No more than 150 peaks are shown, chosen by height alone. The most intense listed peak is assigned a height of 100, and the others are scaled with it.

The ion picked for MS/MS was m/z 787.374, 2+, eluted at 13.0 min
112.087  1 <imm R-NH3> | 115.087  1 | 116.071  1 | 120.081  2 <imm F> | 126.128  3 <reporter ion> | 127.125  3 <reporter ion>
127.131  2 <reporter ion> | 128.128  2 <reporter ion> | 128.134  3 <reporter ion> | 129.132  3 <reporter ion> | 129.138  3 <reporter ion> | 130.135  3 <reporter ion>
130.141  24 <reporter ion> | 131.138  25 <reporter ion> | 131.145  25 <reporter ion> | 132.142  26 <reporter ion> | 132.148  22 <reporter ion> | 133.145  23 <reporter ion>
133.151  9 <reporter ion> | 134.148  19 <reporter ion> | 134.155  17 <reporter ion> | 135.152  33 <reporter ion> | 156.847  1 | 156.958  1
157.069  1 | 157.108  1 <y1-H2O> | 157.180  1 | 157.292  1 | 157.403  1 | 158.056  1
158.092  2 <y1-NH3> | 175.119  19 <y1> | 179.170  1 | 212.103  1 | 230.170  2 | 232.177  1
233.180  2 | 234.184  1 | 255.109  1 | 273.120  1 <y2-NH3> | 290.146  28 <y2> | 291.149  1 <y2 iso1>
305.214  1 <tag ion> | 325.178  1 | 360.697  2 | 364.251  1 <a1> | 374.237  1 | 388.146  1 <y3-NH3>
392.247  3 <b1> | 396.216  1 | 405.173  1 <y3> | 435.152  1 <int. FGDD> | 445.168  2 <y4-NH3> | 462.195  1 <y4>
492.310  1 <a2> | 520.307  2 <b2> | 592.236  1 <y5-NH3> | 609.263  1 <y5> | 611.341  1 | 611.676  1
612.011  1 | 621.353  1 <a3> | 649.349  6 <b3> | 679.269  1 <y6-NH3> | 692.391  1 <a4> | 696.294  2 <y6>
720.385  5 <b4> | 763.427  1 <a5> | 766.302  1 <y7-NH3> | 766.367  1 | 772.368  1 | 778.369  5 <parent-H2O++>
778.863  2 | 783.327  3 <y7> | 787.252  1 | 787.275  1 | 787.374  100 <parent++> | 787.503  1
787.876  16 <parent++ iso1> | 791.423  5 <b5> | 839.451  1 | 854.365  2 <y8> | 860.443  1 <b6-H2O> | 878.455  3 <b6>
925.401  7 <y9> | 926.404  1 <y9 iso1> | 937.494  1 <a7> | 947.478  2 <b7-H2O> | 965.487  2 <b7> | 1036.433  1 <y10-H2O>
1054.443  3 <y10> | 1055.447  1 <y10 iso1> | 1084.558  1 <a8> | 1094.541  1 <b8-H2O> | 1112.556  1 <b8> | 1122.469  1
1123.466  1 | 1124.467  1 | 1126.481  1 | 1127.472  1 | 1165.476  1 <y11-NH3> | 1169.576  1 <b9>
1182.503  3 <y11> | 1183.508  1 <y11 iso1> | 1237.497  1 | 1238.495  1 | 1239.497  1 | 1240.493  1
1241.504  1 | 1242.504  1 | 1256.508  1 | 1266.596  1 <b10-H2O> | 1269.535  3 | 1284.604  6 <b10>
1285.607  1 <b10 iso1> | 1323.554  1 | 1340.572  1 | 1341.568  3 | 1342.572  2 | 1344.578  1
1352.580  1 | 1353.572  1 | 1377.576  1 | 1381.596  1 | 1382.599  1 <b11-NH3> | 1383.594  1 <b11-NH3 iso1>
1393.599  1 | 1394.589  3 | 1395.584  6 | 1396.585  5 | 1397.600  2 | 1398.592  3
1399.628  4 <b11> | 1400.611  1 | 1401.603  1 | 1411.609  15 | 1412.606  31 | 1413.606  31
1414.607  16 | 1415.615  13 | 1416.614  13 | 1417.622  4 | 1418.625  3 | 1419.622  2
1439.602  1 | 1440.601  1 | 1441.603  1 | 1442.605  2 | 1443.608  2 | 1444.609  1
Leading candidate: [TMTpro]-SQEAASSFGDDR
Probability correct: 99%
Also possible: none close
Modifications: a TMTpro tag on the N-terminus | Molecular formula: C58[13C]7H101N17[15N]2O26 | Theoretical neutral mass: 1572.7341 Da | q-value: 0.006 | From protein: Propionyl-CoA carboxylase alpha chain, mitochondrial (Pcca, Q91ZA3) | Position in protein: 242-253 | Termini: one end was not made by the enzyme

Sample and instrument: This one is from Mus musculus. Sample conditions: extract: streptavidin-enriched biotinylated proteins; fraction: fraction 1. Digestion enzyme: trypsin. The technique used to fragment the peptides was HCD.